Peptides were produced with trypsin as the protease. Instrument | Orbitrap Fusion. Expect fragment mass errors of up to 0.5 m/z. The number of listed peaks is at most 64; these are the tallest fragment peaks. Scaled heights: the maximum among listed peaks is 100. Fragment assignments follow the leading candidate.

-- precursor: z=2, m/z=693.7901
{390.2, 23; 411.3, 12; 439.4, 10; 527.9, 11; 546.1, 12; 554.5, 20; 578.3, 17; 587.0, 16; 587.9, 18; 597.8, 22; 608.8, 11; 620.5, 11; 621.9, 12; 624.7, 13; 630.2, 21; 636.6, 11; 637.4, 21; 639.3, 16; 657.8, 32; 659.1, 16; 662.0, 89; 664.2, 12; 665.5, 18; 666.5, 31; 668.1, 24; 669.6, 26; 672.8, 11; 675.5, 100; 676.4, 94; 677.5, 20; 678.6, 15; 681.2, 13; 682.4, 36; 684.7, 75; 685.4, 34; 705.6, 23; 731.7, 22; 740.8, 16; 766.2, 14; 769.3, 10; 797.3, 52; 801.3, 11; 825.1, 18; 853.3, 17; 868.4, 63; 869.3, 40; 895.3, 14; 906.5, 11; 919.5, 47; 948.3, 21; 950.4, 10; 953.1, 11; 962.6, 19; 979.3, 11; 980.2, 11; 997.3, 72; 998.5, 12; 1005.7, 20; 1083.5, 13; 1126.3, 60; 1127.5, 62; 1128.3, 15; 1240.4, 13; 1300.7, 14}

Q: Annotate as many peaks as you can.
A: 390.2 -> b3, 439.4 -> y3, 620.5 -> y10++, 682.4 -> y5, 684.7 -> prec-H2O++, 797.3 -> y6, 868.4 -> y7, 869.3 -> y7 isotope, 948.3 -> b8, 997.3 -> y8, 998.5 -> y8 isotope, 1126.3 -> y9, 1240.4 -> b10

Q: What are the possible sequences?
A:
- M(+15.99)LEEADQDYEK (prob. 99%)

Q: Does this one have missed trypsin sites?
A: The peptide contains none.

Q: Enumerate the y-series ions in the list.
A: y3, y5, y6, y7, y8, y9 and y10.